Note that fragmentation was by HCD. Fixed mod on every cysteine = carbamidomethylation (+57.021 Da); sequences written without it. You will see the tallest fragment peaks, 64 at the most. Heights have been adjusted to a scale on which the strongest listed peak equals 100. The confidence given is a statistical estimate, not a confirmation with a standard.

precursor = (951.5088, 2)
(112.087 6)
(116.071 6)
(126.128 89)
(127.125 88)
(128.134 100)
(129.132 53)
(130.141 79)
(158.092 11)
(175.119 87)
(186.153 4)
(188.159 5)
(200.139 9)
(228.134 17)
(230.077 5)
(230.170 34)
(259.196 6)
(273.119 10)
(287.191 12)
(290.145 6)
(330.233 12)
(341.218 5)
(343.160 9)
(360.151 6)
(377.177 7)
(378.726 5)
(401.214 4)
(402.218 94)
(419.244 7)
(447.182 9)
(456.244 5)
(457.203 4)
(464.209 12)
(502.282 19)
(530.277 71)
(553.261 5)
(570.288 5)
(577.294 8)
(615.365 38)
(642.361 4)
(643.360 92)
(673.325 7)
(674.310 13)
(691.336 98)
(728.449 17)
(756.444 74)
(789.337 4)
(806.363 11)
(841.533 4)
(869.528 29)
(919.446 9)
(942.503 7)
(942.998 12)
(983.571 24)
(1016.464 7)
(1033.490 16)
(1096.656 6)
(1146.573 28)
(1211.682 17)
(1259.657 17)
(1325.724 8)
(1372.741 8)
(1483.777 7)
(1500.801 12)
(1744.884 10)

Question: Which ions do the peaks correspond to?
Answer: y1 +R = 175.12 | y2 +D = 290.15 | y3 +S = 377.18 | y4 +S = 464.21 | y5 +I = 577.29 | y6 +N = 691.34 | y7 +N[Deamidated] = 806.36 | y8 +L = 919.45 | y9 +N = 1033.49 | y10 +L = 1146.57 | y11 +I = 1259.66 | y12 +L = 1372.74 | y13 +Q = 1500.80 | y1-NH3 = 158.09 | y2-NH3 = 273.12 | y3-NH3 = 360.15 | y4-NH3 = 447.18 | y6-H2O = 673.33 | y6-NH3 = 674.31 | y7-NH3 = 789.34 | y9-NH3 = 1016.46 | y13-NH3 = 1483.78 | int(ILN) = 341.22 | int(NLN[Deamidated]) = 343.16 | int(LNLN[Deamidated]) = 456.24 | int(NLN[Deamidated]N) = 457.20 | Imm-R-NH3 = 112.09

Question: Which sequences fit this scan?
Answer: TKGDQLILNLN[Deamidated]NISSDR
How sure: 90%

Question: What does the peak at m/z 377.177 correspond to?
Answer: m/z: 377.177 | Ion: y3 | Description: the last 3 residues (SDR), charge 1+

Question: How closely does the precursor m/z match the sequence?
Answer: +9.3 ppm, based on a calculated m/z of 951.5000.

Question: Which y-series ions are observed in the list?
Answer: y1, y2, y3, y4, y5, y6, y7, y8, y9, y10, y11, y12 and y13.